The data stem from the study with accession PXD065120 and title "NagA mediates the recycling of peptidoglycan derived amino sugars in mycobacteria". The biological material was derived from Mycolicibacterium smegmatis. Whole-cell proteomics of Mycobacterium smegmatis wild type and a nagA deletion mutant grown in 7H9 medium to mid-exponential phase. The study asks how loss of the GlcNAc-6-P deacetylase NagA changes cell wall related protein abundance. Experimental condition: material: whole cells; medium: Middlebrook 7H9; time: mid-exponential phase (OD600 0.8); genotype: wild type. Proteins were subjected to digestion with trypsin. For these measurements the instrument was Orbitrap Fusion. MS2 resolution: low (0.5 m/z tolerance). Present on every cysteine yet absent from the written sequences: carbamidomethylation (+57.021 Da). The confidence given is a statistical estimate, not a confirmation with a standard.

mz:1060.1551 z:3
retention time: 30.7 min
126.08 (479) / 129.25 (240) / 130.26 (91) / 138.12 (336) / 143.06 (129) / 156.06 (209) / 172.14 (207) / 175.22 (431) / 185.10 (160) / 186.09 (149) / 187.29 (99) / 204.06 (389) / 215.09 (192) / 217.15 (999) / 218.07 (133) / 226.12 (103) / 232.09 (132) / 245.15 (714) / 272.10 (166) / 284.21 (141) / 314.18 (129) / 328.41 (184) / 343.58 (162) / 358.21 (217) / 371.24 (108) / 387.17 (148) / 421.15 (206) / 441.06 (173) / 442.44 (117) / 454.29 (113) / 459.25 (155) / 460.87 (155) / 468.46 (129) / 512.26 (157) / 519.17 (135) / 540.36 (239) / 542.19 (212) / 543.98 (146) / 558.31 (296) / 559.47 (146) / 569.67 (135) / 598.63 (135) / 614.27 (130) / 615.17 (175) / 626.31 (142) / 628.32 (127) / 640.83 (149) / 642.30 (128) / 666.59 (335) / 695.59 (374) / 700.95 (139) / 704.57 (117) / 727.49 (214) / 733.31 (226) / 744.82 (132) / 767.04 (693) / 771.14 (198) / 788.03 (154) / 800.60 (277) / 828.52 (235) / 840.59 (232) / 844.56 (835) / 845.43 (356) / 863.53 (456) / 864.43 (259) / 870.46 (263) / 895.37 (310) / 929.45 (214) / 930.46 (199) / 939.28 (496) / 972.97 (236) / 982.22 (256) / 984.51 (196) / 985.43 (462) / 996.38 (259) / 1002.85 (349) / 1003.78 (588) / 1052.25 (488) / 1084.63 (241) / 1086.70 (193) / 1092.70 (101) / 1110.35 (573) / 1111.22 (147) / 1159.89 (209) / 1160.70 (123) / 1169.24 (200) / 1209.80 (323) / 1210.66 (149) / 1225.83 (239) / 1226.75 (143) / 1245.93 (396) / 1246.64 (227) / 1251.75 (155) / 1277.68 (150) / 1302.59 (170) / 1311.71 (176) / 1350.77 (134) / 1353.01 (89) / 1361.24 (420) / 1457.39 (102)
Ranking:
  MILTTETAVVDKPADEDEHGHGHHHGHAH [90%]
Mods: none
Formula: C134H200N44O45S
Error: -0.0 ppm
Bonds covered: 11 of 28
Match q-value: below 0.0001
Species: Mycolicibacterium smegmatis
Measured neutral mass: 3177.443 Da
Residues whose order the peaks leave open: M1-I2, T5-E6, T7-A8, V10-D11, K12-H23, G26-A28
Explained peaks: {"y1-H2O": 138.12, "y1": 156.06, "a2": 217.15, "b2": 245.15, "b3": 358.21, "y4": 421.15, "b4": 459.25, "y5-H2O": 540.36, "y5": 558.31, "y5 isotope": 559.47, "y6": 695.59, "y17++ or b26+++": 939.28, "y18++": 1002.85, "y20++": 1110.35, "y21++": 1159.89, "y23++": 1245.93}